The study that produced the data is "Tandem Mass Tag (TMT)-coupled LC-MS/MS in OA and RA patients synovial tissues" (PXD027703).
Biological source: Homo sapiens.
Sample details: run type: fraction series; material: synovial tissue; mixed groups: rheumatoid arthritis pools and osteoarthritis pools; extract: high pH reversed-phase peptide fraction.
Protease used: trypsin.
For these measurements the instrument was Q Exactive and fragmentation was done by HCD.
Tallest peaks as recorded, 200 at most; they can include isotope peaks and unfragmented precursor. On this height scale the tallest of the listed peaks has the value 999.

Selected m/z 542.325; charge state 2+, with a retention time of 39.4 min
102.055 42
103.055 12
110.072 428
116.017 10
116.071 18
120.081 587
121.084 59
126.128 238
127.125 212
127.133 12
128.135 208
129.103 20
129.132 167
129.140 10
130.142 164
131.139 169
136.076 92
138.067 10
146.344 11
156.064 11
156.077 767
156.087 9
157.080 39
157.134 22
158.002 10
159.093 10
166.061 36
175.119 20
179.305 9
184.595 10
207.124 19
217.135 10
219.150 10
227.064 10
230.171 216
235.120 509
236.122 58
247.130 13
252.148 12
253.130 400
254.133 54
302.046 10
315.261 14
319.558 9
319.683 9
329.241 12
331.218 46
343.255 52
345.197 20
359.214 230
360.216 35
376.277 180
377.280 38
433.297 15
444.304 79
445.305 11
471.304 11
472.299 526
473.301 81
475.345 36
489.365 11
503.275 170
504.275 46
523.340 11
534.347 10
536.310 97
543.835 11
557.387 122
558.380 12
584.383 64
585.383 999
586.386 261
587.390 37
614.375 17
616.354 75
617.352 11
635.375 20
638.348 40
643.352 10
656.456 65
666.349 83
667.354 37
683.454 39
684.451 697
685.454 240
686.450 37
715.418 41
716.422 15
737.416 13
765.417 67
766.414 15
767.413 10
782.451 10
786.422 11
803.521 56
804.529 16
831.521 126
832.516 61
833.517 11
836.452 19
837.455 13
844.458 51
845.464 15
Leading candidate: [TMT6plex]-ELIVFPH
Certainty: probable, 95%
Chemical formula: C50[13C]4H83N10[15N]O12 | Theoretical neutral mass: 1082.6327 Da | Explained intensity: 81% | Bonds covered: 6 of 6 | Source protein: Nesprin-3 (SYNE3, Q6ZMZ3) | Protein's organism: Homo sapiens | Peptide ends: one end was not made by the enzyme | Order taken from the database: none
Explained peaks: y1 at 156.077 | y2 at 253.130 | b1 at 359.214 | b2 at 472.299 | b3 at 585.383 | b4 at 684.451 | b5 at 831.521 | y1-H2O at 138.067 | y2-H2O at 235.120 | a1 at 331.218 | a2 at 444.304 | a3 at 557.387 | a4 at 656.456 | a5 at 803.521 | immonium E at 102.055 | immonium H at 110.072 | immonium F at 120.081 | cleaved tag at 230.171 | reporter at 126.128 | reporter at 127.125 | reporter at 127.133 | reporter at 128.135 | reporter at 129.132 | reporter at 129.140 | reporter at 130.142 | reporter at 131.139 | immonium F isotope at 121.084 | y1 isotope at 157.080 | y2-H2O isotope at 236.122 | y2 isotope at 254.133 | b1 isotope at 360.216 | a2 isotope at 445.305 | b2 isotope at 473.301 | b3 isotope at 586.386 | b3 2nd isotope at 587.390 | b4 isotope at 685.454 | a5 isotope at 804.529